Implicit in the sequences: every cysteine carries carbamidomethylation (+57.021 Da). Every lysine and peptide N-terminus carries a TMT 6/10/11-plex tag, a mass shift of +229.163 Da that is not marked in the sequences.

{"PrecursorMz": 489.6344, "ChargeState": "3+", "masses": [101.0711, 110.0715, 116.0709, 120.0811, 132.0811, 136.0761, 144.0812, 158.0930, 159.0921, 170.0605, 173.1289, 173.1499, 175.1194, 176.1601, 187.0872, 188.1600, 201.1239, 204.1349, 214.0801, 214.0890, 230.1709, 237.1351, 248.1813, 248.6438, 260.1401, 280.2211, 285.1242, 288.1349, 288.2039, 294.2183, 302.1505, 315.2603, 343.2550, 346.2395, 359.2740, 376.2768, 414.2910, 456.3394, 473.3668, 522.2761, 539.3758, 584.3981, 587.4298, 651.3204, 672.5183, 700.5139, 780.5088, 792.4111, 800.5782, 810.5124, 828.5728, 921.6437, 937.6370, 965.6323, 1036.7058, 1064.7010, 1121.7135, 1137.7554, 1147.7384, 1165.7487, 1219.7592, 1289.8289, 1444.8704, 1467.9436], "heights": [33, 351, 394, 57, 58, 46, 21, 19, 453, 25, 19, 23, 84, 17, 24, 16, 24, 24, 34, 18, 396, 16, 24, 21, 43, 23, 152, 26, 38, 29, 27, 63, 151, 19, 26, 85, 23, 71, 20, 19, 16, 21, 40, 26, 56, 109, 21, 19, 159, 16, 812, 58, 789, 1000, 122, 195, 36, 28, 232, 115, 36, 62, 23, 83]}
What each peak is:
965.63	b4
828.57	b3
937.64	a4
159.09	W immonium
230.17	cleaved tag
116.07	y1
110.07	H immonium
1147.74	b6-H2O
1064.70	b5
800.58	a3
1036.71	a5
1165.75	b6
700.51	b2
672.52	a2
260.14	internal TW-CO
587.43	b1
101.07	Q immonium
294.22	b1++
1137.76	a6
302.15	y2
288.13	internal TW
201.12	internal VT
173.13	internal VT-CO
237.14	internal HV
Sequence: KIQHVTWP
Estimated confidence: 99%
Mods: only the fixed ones | Monoisotopic mass: 1465.8811 Da | Share of listed intensity explained: 77% | Cleavages seen: 7 of 7 | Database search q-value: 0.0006 | Source protein: Ashwin (C2orf49, Q9BVC5) | Species: Homo sapiens | Precursor neutral mass: 1465.881 Da | Stretches of unproven order: none

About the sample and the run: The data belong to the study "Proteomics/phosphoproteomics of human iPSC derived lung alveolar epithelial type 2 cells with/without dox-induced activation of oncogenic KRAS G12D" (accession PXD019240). The origin of the sample is Homo sapiens. The sample: strain: iPSC line with NKX2-1 GFP and SFTPC tdTomato reporters; material: iPSC-derived alveolar epithelial type 2 cells; genotype: doxycycline-inducible KRAS G12D in AAVS1; extract: whole proteome; tmt mix: doxycycline vs vehicle. Proteins were subjected to digestion with trypsin. Note that the instrument was Q Exactive HF-X. Where isotope peaks gave a fragment's charge, it was converted to its singly charged m/z.